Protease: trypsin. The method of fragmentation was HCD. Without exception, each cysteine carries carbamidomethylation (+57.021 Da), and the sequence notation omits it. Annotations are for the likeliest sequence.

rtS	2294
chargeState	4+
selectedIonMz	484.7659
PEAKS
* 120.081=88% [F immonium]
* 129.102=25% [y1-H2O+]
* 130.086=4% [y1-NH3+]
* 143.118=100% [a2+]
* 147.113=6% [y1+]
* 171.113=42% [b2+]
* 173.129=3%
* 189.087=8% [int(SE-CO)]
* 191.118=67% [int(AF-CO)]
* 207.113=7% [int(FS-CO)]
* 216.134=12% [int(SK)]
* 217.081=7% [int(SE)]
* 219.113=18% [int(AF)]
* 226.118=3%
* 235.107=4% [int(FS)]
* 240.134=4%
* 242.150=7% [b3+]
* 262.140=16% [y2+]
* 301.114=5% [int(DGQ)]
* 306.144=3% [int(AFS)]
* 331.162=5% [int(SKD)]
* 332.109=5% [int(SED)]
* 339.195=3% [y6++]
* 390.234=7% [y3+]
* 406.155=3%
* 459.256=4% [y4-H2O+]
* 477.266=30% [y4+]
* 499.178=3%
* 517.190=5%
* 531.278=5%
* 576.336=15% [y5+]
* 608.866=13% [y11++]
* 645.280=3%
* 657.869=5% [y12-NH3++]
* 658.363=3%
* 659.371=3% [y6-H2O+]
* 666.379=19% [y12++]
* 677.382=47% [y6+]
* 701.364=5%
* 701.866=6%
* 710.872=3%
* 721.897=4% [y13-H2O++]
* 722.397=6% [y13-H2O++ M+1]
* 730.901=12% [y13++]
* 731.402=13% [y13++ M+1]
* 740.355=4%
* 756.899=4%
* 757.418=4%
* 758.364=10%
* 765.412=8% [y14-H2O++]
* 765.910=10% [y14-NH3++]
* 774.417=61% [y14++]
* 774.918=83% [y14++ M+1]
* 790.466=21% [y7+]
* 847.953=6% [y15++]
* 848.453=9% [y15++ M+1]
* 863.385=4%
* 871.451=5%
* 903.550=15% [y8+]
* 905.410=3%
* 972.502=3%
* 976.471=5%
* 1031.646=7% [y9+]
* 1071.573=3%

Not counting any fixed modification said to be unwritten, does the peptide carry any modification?
None to report.

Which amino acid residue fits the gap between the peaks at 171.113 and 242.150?
The observed gap, 71.037, agrees with the residue mass of alanine (A), 71.037.

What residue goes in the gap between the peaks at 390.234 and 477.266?
The separation is 87.032, consistent with serine (S) at residue mass 87.032.

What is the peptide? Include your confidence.
AVAFSEDGQKLITVSKDK 99%